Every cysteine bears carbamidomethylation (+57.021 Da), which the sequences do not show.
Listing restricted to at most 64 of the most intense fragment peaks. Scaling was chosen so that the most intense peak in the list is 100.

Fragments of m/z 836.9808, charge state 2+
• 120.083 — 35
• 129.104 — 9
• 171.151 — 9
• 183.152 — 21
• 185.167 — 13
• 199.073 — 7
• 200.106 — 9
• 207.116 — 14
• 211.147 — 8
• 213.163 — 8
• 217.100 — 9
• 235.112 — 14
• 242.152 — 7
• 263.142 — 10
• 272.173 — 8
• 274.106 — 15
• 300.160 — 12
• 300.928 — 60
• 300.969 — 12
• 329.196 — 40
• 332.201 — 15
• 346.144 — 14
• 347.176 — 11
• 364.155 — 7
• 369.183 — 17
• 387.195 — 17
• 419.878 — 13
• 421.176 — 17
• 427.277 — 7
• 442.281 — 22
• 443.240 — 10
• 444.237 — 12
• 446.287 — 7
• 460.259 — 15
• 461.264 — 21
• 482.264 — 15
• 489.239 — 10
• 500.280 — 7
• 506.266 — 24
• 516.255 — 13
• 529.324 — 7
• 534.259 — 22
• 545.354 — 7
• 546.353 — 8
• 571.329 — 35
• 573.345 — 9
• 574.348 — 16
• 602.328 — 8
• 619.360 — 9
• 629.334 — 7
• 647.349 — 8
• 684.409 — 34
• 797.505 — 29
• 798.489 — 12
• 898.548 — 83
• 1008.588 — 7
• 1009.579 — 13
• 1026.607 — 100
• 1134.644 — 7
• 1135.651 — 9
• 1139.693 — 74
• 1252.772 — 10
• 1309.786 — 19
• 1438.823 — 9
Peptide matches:
1. FSEGLLQTLIEIGPR, 99%
Calculated monoisotopic mass: 1671.9196 Da
Intensity explained: 62%
Order not fixed by the main ion series: F1-S2, P14-R15
Peaks accounted for: y2 +PR at 272.173 | y3 +G at 329.196 | y4 +I at 442.281 | y5 +E at 571.329 | y6 +I at 684.409 | y7 +L at 797.505 | y8 +T at 898.548 | y9 +Q at 1026.607 | y10 +L at 1139.693 | y11 +L at 1252.772 | y12 +G at 1309.786 | y13 +E at 1438.823 | b2 +FS at 235.112 | b3 +E at 364.155 | b4 +G at 421.176 | b5 +L at 534.259 | b6 +L at 647.349 | y9-18 at 1008.588 | y9-17 at 1009.579 | b2-18 at 217.100 | b3-18 at 346.144 | b5-18 at 516.255 | b6-18 at 629.334 | a2 at 207.116 | a5 at 506.266 | internal-LQ at 242.152 | internal-SEG at 274.106 | internal-EGL at 300.160 | immonium F at 120.083

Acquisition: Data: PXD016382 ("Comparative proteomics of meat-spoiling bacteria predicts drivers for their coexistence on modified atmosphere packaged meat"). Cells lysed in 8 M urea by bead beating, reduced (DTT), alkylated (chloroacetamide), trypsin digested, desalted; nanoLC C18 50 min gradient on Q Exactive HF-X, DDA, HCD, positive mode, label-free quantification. Sample conditions: material: bacterial cells; medium: meat simulation medium; time: exponential growth phase. The proteins had been digested by trypsin. Fragmentation: HCD; instrument: Q Exactive HF-X.